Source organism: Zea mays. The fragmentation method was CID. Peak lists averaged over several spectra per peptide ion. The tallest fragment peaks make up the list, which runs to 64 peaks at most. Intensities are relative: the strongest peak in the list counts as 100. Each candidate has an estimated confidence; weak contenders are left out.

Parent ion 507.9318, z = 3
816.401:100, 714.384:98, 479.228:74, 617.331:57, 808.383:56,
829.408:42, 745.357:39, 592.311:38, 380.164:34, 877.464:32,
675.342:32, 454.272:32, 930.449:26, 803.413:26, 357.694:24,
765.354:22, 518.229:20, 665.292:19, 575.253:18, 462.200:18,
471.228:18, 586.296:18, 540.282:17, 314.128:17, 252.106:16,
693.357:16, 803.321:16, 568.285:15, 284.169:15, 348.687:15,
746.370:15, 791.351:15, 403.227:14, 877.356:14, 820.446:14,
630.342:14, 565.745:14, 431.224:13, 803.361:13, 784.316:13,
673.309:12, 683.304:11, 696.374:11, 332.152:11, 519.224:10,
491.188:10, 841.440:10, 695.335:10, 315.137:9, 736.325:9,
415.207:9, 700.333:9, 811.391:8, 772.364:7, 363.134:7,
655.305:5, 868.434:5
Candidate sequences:
1. NHQVLTDPYAVHK (99%)
Elemental formula: C68H104N20O20 | Backbone bonds with an ion: 9 of 12 | Residues the ladder does not order: N1-H2, A10-V11, H12-K13
What each peak is: 252.106 b2, 284.169 y2, 314.128 internal-TDP, 332.152 internal-PYA, 357.694 y6++, 363.134 b3-NH3, 380.164 b3, 415.207 y7++, 431.224 internal-PYAV, 454.272 y4, 462.200 b4-NH3, 471.228 internal-YAVH, 479.228 b4, 568.285 internal-PYAVH, 592.311 b5, 617.331 y5, 675.342 b6-H2O, 693.357 b6, 714.384 y6, 791.351 b7-NH3, 808.383 b7, 811.391 y7-H2O, 829.408 y7, 930.449 y8